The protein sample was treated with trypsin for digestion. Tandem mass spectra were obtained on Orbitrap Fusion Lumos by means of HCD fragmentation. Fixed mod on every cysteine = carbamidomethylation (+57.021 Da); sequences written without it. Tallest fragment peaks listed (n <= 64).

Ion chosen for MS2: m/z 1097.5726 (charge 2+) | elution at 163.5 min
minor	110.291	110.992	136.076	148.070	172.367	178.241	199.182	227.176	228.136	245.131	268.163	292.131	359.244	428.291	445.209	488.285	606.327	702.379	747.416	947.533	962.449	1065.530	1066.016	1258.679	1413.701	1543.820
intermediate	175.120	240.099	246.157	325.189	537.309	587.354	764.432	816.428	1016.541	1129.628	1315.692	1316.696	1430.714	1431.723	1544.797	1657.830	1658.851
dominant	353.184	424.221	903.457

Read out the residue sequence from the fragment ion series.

The neutral mass calculated from the precursor m/z 1097.5726 and charge 2+ is 2193.131 Da.

y ions, from the C-terminus, starting at water plus a proton (19.018):
y1 175.120: +156.102 = R
y2 246.157: +71.037 = A
y3 359.244: +113.087 = L/I
y4 488.285: +129.041 = E
y5 587.354: +99.069 = V
y6 702.379: +115.025 = D
y7 816.428: +114.049 = N
y8 903.457: +87.029 = S
y9 1016.541: +113.084 = L/I
y10 1129.628: +113.087 = L/I
y11 1258.679: +129.051 = E
y12 1315.692: +57.013 = G
y13 1430.714: +115.022 = D
What remains between the final y ion and the whole peptide (MH+)? 763.42 = an open gap

Series: b; read from: N-terminus; start: a proton (1.007):
b? 240.099: +239.092 = an open gap
b? 353.184: +113.085 = L/I
b? 424.221: +71.037 = A
b? 537.309: +113.088 = L/I
b? 764.432: +227.123 = a gap, perhaps A + R, or L/I + N, or Q + V
b? 1065.530: +301.098 = a gap, perhaps D + W

Partial sequence: <gap 239.092>LAL<gap 227.123>DGELLSNDVELAR. Read L as L or I.

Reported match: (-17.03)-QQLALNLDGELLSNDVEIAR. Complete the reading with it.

(-17.03)-QQ accounts for the 239.092 gap (calc. 239.091).
NL accounts for the 227.123 gap (calc. 227.127).
Peptide mass: 2193.128 Da (calculated).

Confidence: very high
Assignments: 175.120 -> y1, 199.182 -> internal-LL-CO, 227.176 -> internal-LL, 228.136 -> internal-LN, 240.099 -> b2, 246.157 -> y2, 325.189 -> a3, 353.184 -> b3, 359.244 -> y3, 424.221 -> b4, 488.285 -> y4, 537.309 -> b5, 587.354 -> y5, 702.379 -> y6, 764.432 -> b7, 816.428 -> y7, 903.457 -> y8, 1016.541 -> y9, 1065.530 -> b10, 1129.628 -> y10, 1258.679 -> y11, 1315.692 -> y12, 1316.696 -> y12 isotope, 1413.701 -> y13-NH3, 1430.714 -> y13, 1431.723 -> y13 isotope